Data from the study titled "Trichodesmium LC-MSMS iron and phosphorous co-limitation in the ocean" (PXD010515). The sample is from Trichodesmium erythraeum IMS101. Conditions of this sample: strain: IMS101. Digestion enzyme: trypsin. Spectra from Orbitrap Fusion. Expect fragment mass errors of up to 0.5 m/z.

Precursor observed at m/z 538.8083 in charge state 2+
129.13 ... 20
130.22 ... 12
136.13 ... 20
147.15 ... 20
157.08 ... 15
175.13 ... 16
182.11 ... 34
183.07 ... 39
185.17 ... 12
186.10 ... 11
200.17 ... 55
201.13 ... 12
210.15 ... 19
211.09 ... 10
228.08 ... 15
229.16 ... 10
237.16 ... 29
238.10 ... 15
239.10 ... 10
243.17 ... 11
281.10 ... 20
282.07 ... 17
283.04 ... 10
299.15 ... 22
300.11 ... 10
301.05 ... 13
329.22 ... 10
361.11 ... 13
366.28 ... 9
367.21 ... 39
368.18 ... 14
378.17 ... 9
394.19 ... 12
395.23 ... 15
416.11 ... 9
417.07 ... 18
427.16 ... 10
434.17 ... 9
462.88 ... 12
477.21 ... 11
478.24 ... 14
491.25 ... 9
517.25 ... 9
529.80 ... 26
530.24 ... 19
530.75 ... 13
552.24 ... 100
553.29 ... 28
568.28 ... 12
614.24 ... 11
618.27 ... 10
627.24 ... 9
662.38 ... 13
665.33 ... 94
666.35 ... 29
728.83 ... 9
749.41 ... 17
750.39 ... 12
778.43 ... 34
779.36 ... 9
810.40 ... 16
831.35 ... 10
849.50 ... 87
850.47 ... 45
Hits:
1. QVAILGQGYK 0.99
Elemental formula: C49H81N13O14; Calculated mass: 1075.6026 Da; Precursor mass error: -0.5 ppm; Share of listed intensity explained: 59%; Backbone bonds with an ion: 6 of 9; Protein: Uncharacterized protein (Tery_4197, Q10X23); Species: Trichodesmium erythraeum; Neutral mass: 1075.602 Da; Residues whose order the peaks leave open: Q1-V2, G6-Q7, G8-Y9
Ion assignments: 129.13 is y1-H2O, 136.13 is imm(Y), 147.15 is y1, 200.17 is a2, 210.15 is b2-H2O, 228.08 is b2, 281.10 is b3-H2O, 299.15 is b3, 367.21 is y3, 368.18 is y3 M+1, 394.19 is b4-H2O, 395.23 is b4-NH3, 477.21 is y4-H2O, 478.24 is y4-NH3, 529.80 is prec-H2O 2+, 552.24 is y5, 553.29 is y5 M+1, 665.33 is y6, 666.35 is y6 M+1, 749.41 is b8-H2O, 778.43 is y7, 779.36 is y7 M+1, 849.50 is y8, 850.47 is y8 M+1